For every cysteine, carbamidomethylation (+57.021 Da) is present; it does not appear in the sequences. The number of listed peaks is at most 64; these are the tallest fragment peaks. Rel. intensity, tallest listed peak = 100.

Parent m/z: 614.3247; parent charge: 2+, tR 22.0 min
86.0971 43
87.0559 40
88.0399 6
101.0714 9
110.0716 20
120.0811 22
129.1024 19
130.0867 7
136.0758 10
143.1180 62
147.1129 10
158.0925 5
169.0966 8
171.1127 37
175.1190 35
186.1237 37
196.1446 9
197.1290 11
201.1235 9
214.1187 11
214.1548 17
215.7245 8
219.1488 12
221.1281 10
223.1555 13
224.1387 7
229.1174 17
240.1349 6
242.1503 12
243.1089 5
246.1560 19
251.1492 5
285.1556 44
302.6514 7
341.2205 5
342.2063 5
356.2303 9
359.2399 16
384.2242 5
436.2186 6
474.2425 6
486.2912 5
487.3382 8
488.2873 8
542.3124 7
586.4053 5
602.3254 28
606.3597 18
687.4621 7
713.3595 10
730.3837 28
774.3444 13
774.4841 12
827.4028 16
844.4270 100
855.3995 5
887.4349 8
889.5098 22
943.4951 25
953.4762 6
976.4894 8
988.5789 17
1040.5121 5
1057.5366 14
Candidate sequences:
  GLNVNQNEIAR (0.99)
Modifications: none | Monoisotopic mass: 1226.6367 Da | Mass error: -1.5 ppm | Intensity explained: 60% | Backbone bonds with an ion: 9 of 10 | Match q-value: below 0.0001 | Protein's organism: Echinococcus multilocularis | Order taken from the database: G1-L2
Assignments: 86.0971 immonium L/I | 87.0559 immonium N | 101.0714 immonium Q | 143.1180 a2 | 158.0925 y1-NH3 | 171.1127 b2 | 175.1190 y1 | 186.1237 int. NV-CO | 214.1187 int. NV | 243.1089 int. NQ | 246.1560 y2 | 285.1556 b3 | 356.2303 a4 | 359.2399 y3 | 384.2242 b4 | 488.2873 y4 | 602.3254 y5 | 713.3595 y6-NH3 | 730.3837 y6 | 827.4028 y7-NH3 | 844.4270 y7 | 943.4951 y8 | 1040.5121 y9-NH3 | 1057.5366 y9

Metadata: The specimen is from Echinococcus multilocularis. The sample: material: metacestode vesicle tissue; method: nanoLC C18, Q Exactive, data-dependent label-free. Enzyme: trypsin. MS/MS fragmentation: HCD.